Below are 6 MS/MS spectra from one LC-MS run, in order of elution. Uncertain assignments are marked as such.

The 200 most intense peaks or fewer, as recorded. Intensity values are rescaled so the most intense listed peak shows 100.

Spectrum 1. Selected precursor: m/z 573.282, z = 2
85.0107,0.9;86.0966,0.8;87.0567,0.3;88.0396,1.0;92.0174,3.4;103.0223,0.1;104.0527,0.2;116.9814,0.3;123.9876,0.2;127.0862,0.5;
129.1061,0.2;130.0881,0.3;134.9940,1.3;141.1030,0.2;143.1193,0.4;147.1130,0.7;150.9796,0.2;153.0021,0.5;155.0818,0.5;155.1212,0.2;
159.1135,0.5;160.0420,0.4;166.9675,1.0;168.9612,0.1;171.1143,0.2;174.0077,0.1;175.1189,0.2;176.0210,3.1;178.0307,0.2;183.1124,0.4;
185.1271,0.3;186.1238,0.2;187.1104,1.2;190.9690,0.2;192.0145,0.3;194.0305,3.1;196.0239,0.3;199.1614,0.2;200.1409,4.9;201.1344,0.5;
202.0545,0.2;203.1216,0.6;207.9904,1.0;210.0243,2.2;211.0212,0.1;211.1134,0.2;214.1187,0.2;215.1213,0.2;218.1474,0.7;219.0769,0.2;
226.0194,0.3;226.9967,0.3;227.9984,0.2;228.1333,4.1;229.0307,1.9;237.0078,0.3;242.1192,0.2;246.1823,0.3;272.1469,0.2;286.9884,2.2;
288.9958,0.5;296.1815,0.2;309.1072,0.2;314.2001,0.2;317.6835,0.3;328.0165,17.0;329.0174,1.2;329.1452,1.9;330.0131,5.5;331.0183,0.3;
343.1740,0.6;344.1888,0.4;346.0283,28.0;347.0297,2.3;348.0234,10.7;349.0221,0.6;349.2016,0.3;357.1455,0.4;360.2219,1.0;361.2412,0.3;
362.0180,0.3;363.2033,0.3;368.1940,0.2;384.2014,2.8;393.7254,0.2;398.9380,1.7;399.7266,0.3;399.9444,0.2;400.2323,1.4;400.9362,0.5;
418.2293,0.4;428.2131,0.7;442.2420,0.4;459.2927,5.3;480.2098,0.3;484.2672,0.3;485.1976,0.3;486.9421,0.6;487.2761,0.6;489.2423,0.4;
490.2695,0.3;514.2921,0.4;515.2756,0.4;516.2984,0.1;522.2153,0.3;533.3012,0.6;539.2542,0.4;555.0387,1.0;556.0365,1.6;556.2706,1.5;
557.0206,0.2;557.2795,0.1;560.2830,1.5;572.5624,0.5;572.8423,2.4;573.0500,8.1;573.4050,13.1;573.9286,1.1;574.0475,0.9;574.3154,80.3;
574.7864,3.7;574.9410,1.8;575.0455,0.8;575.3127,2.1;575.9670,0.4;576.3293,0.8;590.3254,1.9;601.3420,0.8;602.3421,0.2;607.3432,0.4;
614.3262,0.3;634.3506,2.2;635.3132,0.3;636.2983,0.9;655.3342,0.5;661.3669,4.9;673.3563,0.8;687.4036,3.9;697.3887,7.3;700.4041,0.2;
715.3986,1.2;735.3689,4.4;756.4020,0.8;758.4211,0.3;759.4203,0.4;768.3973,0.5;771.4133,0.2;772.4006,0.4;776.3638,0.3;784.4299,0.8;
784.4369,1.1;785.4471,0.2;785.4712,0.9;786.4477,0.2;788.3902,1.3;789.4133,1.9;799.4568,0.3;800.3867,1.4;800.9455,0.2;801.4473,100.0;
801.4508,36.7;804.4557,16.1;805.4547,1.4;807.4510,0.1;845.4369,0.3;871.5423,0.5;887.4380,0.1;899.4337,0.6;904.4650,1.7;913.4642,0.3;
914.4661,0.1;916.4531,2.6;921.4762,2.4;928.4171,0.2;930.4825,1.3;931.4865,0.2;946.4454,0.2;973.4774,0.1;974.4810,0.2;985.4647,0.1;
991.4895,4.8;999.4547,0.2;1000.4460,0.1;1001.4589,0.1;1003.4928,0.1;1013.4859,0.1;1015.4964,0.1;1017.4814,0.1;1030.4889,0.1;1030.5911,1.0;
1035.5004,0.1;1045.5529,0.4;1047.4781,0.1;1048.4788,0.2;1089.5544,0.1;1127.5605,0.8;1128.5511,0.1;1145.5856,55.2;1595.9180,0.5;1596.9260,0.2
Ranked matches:
  GPSDQAMLQAK, probability 90%
Identified fragments:
86.0966	imm. L/I
88.0396	imm. D
104.0527	imm. M
127.0862	a2
130.0881	y1-NH3
147.1130	y1
155.0818	b2
200.1409	y2-H2O
214.1187	a3
218.1474	y2
329.1452	a4
357.1455	b4
459.2927	y4
485.1976	b5
590.3254	y5
661.3669	y6
772.4006	y7-NH3
789.4133	y7
887.4380	y8-NH3
904.4650	y8
928.4171	b9
973.4774	y9-H2O
991.4895	y9
999.4547	b10

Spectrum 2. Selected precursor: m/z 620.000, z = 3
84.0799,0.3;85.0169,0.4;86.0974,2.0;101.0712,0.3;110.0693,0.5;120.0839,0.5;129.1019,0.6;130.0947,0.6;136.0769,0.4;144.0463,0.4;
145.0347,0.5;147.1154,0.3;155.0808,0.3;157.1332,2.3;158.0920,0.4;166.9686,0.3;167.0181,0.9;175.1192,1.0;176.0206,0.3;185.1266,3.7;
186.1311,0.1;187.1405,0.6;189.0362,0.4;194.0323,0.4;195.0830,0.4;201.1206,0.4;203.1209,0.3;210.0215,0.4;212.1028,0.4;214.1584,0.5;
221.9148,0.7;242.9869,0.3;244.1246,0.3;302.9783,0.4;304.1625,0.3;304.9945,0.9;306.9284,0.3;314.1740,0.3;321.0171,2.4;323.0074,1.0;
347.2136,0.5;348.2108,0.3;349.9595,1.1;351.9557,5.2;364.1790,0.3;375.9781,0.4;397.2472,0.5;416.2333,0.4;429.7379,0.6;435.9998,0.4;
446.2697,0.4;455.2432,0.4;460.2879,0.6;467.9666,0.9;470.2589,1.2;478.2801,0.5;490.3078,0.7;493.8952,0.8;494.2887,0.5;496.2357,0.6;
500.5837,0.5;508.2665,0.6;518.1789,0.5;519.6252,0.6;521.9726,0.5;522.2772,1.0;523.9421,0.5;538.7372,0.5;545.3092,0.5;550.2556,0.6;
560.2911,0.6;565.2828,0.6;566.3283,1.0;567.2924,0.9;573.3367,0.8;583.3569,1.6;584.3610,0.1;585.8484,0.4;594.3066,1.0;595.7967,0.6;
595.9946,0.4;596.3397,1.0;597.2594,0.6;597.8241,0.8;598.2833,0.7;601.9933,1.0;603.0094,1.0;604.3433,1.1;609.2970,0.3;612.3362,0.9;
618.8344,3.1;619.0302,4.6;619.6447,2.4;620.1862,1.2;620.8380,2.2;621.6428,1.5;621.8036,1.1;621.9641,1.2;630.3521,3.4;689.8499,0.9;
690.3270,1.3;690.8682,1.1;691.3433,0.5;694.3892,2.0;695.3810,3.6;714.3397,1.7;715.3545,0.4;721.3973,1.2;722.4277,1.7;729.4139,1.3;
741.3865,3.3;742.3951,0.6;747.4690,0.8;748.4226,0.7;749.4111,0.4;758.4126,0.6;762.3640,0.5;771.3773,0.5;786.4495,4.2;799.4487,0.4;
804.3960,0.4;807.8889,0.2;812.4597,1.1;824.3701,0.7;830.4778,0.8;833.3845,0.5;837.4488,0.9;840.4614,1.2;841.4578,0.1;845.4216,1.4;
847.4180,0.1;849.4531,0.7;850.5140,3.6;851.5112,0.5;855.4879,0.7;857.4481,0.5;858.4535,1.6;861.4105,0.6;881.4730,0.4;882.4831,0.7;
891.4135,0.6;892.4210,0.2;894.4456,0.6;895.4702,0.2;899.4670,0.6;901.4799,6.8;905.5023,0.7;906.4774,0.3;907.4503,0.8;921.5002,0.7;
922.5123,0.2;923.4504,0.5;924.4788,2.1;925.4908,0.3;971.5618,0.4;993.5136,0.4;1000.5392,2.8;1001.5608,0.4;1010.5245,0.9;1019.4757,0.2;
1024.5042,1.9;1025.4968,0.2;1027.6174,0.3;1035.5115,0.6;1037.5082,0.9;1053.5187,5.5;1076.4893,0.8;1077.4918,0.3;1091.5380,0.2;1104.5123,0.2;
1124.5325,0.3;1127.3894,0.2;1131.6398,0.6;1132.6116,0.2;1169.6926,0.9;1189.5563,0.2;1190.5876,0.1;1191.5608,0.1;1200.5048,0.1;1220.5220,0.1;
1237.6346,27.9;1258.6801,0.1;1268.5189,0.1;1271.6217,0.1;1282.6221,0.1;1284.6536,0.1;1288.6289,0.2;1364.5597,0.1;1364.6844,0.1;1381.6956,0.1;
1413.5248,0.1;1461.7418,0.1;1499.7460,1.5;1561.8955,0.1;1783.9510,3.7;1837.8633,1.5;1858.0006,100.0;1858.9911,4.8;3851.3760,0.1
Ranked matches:
  LGGHLVSGHVDGVGEVVAR, probability 90%
Identified fragments:
86.0974	imm. L/I
110.0693	imm. H
158.0920	y1-NH3
175.1192	y1
429.7379	b9^2
470.2589	b10-H2O^2
478.2801	b5
560.2911	y11-H2O^2
565.2828	b12^2
573.3367	y5
597.8241	y12^2
612.3362	y6-H2O
630.3521	y6
690.8682	y14^2
721.3973	b8
729.4139	y7
786.4495	y8
840.4614	b9-H2O
841.4578	b9-H2O isotope
858.4535	b9
901.4799	y9
1000.5392	y10

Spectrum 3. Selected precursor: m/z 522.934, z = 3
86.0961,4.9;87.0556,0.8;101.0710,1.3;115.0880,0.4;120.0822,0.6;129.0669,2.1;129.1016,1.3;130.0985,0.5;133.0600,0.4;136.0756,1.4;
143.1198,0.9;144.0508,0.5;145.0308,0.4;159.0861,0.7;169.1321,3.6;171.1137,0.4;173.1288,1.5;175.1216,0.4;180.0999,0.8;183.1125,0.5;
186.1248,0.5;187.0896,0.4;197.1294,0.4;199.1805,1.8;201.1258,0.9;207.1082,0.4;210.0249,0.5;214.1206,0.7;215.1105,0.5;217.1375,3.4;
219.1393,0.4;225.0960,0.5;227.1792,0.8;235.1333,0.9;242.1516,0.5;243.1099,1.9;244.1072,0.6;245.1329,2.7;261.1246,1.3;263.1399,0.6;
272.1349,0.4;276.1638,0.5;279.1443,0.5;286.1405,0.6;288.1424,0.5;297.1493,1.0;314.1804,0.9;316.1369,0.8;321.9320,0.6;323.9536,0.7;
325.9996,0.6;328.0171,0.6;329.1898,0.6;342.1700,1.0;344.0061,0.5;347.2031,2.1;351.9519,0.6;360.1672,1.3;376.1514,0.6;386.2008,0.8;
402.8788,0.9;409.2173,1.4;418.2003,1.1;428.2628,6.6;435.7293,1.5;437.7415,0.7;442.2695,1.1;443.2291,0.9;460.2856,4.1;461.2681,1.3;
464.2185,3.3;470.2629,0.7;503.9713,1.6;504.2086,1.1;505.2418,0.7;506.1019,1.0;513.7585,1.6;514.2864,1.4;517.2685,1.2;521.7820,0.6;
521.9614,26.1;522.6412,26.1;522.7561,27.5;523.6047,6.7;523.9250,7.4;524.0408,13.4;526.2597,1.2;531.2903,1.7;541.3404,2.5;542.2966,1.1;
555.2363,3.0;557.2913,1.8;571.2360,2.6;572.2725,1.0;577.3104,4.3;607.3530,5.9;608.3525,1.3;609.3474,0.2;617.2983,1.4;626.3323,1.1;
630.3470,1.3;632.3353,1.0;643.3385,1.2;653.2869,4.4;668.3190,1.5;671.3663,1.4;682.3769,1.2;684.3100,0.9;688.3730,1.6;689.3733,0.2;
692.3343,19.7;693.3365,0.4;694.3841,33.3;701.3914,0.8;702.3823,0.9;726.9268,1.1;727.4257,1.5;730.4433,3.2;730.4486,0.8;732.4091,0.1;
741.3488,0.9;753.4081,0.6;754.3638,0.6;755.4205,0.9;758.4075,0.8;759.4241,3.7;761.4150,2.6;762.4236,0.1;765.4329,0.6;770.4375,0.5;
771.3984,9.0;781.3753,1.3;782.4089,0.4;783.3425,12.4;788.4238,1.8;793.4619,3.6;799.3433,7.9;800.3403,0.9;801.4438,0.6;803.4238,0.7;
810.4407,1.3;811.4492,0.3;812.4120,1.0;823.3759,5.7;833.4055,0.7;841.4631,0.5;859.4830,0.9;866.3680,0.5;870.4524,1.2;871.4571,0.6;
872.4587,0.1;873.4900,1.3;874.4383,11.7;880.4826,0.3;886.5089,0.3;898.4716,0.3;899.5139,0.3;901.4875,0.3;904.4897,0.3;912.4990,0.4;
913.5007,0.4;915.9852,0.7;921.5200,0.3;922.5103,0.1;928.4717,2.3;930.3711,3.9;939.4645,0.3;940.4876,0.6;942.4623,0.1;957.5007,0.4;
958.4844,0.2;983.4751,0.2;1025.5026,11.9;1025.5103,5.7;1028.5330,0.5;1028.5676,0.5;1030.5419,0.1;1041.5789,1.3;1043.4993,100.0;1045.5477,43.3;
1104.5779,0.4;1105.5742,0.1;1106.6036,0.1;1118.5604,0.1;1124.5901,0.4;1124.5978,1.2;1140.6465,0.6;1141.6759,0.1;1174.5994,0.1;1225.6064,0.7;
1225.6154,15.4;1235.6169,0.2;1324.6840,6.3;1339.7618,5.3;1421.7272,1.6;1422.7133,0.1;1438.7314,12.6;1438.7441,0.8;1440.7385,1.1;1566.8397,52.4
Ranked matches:
  GANVTVPFKEDAYR, probability 90%
Identified fragments:
87.0556	imm. N
101.0710	a2
120.0822	imm. F
129.0669	b2
136.0756	imm. Y
175.1216	y1
215.1105	a3
225.0960	b3-H2O
243.1099	b3
409.2173	y3
443.2291	b5
513.7585	b10-NH3^2
542.2966	b6
653.2869	y5
781.3753	y6
1025.5026	y8
1225.6154	y10
1324.6840	y11
1438.7314	y12

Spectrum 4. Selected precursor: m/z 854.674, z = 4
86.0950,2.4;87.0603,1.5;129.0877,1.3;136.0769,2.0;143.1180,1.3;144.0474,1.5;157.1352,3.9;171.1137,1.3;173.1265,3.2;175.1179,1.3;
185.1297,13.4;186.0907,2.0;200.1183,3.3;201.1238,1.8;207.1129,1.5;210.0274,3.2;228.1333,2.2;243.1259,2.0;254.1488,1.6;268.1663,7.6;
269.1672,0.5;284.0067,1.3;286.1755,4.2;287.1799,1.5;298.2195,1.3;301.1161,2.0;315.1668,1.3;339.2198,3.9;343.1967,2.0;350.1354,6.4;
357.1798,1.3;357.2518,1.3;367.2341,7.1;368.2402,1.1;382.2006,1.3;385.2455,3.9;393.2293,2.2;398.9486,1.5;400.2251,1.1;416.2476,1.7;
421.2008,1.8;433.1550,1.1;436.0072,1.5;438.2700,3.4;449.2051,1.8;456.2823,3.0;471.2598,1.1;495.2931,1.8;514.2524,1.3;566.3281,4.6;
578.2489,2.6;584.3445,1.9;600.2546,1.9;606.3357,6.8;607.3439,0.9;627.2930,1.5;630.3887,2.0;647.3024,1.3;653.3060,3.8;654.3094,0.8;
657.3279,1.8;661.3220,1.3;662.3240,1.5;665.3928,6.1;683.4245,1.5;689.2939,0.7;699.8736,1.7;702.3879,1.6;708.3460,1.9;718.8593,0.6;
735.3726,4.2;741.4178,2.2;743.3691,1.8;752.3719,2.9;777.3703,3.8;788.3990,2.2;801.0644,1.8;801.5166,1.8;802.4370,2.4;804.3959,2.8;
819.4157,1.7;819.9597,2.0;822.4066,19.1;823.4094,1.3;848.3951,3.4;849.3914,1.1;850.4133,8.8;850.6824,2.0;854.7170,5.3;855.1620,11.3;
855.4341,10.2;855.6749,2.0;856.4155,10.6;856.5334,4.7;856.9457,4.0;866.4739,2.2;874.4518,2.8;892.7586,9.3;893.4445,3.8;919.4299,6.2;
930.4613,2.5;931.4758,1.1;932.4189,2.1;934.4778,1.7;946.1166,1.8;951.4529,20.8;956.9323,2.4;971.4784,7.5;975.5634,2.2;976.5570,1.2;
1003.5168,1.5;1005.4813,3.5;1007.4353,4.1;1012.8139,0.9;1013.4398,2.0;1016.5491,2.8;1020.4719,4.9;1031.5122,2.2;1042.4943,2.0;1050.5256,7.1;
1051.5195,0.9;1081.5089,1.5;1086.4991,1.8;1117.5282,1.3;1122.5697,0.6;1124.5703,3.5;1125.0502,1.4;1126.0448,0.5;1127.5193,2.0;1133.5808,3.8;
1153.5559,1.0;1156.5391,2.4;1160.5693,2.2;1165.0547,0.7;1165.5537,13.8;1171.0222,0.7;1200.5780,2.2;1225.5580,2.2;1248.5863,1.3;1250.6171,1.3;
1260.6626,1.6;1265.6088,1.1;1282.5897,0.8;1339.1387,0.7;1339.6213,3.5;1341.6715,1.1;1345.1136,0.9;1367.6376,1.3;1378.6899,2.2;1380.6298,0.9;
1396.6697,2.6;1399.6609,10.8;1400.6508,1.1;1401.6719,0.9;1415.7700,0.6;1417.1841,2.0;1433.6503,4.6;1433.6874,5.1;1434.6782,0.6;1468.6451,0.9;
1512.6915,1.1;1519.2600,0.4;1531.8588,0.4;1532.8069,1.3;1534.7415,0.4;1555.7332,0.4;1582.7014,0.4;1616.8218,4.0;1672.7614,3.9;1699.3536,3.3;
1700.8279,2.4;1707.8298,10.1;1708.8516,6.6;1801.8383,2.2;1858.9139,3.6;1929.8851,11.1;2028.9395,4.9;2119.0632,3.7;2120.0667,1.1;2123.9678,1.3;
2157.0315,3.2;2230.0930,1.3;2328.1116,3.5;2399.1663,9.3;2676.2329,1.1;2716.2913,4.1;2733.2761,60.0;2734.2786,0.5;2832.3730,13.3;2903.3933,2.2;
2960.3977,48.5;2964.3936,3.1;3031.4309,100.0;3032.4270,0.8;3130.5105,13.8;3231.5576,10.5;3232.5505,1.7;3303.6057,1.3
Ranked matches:
  IATVAGAVGGGYAGNKVQEGMQNRDTYTTTQTR, probability 50%
  LATVAGAVGGGYAGNKVQEGMQNRDTYTTTQTR, probability 50%
The I/L forms fit the peaks equally well.
Identified fragments for the first candidate:
86.0950	imm. L/I
136.0769	imm. Y
143.1180	int. VA-CO
157.1352	a2
171.1137	int. VA
175.1179	y1
185.1297	b2
201.1238	int. TV
228.1333	int. VQ
268.1663	b3-H2O
269.1672	b3-H2O isotope
286.1755	b3
287.1799	b3 isotope
343.1967	int. ATVA
357.1798	int. VQE
357.2518	a4
367.2341	b4-H2O
368.2402	b4-H2O isotope
385.2455	b4
438.2700	b5-H2O
456.2823	b5
495.2931	b6-H2O
566.3281	b7-H2O
584.3445	b7
665.3928	b8-H2O
683.4245	b8
850.4133	p-NH3^4
892.7586	y24^3
956.9323	y16-NH3^2
971.4784	y8
1086.4991	y9
1127.5193	y19-NH3^2
1339.6213	y11-NH3
1396.6697	b28-H2O^2
1672.7614	y14
1801.8383	y15
1929.8851	y16
2028.9395	y17
2157.0315	y18
2328.1116	y20
2399.1663	y21
2676.2329	y24
2716.2913	y25-NH3
2733.2761	y25
2734.2786	y25 isotope
2832.3730	y26
2903.3933	y27
2960.3977	y28
3031.4309	y29
3032.4270	y29 isotope
3130.5105	y30
3231.5576	y31
3232.5505	y31 isotope

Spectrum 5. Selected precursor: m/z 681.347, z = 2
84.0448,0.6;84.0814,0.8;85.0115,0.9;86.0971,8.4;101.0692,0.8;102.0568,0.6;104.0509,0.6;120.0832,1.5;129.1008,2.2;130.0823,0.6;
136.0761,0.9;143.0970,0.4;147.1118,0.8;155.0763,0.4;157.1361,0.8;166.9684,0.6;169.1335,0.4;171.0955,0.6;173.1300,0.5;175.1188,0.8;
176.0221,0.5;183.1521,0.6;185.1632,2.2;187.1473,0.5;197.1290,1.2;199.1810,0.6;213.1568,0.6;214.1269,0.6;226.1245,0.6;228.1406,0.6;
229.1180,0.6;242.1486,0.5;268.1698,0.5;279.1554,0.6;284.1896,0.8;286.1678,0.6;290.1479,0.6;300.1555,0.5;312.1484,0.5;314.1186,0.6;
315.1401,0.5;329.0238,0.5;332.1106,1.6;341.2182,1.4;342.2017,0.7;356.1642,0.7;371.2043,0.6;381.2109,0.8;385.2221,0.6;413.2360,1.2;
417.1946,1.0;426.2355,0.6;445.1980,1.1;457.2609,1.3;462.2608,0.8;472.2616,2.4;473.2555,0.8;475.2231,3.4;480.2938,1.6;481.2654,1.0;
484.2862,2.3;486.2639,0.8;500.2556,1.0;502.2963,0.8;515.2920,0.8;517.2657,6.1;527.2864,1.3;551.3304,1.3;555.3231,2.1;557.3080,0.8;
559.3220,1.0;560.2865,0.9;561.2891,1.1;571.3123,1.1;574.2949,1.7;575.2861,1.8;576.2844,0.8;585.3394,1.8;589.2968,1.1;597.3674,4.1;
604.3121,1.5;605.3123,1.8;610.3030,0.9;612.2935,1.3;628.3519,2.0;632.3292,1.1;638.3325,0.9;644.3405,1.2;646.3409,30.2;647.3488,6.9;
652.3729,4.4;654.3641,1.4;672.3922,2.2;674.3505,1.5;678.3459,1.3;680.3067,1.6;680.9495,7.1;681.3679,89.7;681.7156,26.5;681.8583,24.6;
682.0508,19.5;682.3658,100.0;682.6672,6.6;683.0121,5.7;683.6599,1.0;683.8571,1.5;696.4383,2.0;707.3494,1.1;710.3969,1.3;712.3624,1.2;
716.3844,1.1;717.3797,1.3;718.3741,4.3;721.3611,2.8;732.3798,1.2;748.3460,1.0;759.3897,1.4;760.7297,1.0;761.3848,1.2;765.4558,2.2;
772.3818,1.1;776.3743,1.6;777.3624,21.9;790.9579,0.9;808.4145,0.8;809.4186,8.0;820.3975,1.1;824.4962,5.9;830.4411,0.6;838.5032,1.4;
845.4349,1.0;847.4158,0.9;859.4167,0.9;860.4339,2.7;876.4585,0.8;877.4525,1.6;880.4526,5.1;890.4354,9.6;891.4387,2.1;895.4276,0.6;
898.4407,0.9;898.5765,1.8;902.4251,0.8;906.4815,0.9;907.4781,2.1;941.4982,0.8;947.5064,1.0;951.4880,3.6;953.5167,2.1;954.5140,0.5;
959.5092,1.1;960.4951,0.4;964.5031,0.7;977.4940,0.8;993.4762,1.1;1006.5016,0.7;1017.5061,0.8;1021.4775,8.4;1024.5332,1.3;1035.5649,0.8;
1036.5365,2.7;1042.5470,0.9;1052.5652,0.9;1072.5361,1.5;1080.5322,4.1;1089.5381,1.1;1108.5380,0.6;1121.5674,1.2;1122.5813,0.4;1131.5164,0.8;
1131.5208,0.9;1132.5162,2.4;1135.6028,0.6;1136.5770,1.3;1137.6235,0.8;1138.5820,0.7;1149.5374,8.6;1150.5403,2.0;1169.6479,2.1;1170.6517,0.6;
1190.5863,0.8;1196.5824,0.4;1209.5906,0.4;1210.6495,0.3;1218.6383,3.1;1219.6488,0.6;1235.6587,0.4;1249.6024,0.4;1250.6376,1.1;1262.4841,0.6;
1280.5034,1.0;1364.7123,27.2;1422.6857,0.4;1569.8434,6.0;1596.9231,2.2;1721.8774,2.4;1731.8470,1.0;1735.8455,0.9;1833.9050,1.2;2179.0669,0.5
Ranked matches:
  LVQMLMEGGLDR, probability 99%
Identified fragments:
84.0448	imm. E-H2O
86.0971	imm. L/I
101.0692	imm. Q
104.0509	imm. M
175.1188	y1
185.1632	a2
213.1568	b2
290.1479	y2
341.2182	b3
385.2221	y3-H2O
472.2616	b4
500.2556	y5-NH3
517.2657	y5
585.3394	b5
716.3844	b6
777.3624	y7
845.4349	b7
890.4354	y8
891.4387	y8 isotope
1021.4775	y9
1072.5361	b10
1131.5208	y10-H2O
1132.5162	y10-NH3
1149.5374	y10
1150.5403	y10 isotope
Probable co-eluting peptide: RVLDIVQPTDKTVDALMK, charge 3, m/z 681.38; its peaks: y1 147.1118, b4 484.2862, b5 597.3674, b6 696.4383, b7 824.4962, b10 1137.6235, y11 1218.6383

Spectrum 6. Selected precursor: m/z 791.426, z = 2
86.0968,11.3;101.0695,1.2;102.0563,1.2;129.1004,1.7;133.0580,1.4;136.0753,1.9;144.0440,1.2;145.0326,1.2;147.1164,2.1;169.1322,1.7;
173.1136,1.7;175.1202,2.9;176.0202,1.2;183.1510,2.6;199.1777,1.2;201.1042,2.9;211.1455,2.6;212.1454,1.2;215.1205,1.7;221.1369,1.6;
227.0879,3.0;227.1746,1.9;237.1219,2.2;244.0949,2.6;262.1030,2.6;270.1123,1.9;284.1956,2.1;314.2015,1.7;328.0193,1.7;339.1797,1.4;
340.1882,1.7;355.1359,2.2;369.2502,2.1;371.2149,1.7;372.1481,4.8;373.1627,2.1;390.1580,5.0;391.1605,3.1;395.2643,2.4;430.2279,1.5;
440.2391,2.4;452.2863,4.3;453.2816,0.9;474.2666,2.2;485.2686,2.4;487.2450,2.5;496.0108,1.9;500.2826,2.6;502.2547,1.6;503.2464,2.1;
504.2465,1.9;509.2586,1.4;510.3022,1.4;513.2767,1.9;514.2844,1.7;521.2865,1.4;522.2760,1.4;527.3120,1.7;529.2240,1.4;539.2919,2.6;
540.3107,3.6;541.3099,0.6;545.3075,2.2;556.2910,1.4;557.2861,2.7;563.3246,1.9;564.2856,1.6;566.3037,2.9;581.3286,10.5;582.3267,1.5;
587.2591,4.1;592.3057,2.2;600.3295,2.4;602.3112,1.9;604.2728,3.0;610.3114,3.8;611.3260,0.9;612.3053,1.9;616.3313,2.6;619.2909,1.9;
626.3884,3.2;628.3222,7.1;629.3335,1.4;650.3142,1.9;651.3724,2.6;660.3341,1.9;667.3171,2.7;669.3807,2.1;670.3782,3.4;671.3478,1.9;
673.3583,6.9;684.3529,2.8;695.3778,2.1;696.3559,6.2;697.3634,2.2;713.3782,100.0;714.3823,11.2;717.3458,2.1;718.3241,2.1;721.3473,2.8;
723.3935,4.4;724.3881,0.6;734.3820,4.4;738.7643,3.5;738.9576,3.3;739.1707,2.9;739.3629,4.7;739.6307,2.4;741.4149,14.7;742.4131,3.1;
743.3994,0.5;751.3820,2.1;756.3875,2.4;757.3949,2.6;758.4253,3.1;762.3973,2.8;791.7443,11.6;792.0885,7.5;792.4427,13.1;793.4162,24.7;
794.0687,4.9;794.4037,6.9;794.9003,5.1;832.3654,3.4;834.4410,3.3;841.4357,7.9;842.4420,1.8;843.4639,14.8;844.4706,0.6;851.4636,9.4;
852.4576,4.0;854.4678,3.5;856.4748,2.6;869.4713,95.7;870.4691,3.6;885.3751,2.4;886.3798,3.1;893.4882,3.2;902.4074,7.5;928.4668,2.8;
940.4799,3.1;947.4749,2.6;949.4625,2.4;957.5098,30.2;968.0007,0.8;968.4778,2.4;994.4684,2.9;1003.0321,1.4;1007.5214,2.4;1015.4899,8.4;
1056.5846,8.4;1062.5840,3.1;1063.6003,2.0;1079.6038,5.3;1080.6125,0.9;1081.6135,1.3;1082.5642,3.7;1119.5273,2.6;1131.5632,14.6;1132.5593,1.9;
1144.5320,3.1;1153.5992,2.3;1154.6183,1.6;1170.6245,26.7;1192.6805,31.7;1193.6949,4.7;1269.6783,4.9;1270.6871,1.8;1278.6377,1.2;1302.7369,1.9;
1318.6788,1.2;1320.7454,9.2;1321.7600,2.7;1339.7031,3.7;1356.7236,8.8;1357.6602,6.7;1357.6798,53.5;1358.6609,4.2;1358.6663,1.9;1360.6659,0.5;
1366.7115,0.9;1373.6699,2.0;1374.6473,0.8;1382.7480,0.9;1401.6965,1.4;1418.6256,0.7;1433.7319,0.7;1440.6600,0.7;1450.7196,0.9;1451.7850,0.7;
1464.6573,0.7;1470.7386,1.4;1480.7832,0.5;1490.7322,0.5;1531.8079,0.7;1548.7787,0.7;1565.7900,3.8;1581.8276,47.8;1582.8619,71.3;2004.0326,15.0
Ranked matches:
  EAIDKALQPLLQEN, probability 99%
Identified fragments:
86.0968	imm. L/I
101.0695	imm. Q
102.0563	a1
133.0580	y1
244.0949	y2-H2O
262.1030	y2
371.2149	b7^2
372.1481	y3-H2O
390.1580	y3
452.2863	int. LQPL
503.2464	y4
539.2919	b5-H2O
540.3107	b10^2
557.2861	b5
581.3286	int. PLLQE
582.3267	int. PLLQE isotope
600.3295	a6
610.3114	b6-H2O
616.3313	y5
628.3222	b6
695.3778	y6-H2O
696.3559	y6-NH3
697.3634	y6-NH3 isotope
713.3782	y6
714.3823	y6 isotope
723.3935	b7-H2O
724.3881	b7-NH3
741.4149	b7
742.4131	b7 isotope
841.4357	y7
842.4420	y7 isotope
851.4636	b8-H2O
869.4713	b8
870.4691	b8 isotope
1062.5840	b10-NH3
1079.6038	b10
1080.6125	b10 isotope
1192.6805	b11
1302.7369	b12-H2O
1320.7454	b12
1321.7600	b12 isotope

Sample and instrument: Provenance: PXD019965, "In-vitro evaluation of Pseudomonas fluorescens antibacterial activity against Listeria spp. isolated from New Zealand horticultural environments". Organism of origin: Pseudomonas fluorescens. Pseudomonas fluorescens isolates from an apple packhouse that inhibit Listeria on solid media were profiled by whole-cell lysate proteomics to compare secretion system proteins, especially the type VI secretion system, among strains. Four strains were analysed. Sample details: material: cells; medium: BHI broth; time: 24 h growth; extract: whole-cell lysate, tryptic digest. The proteins were cleaved with trypsin. Analysis was carried out on TripleTOF 6600.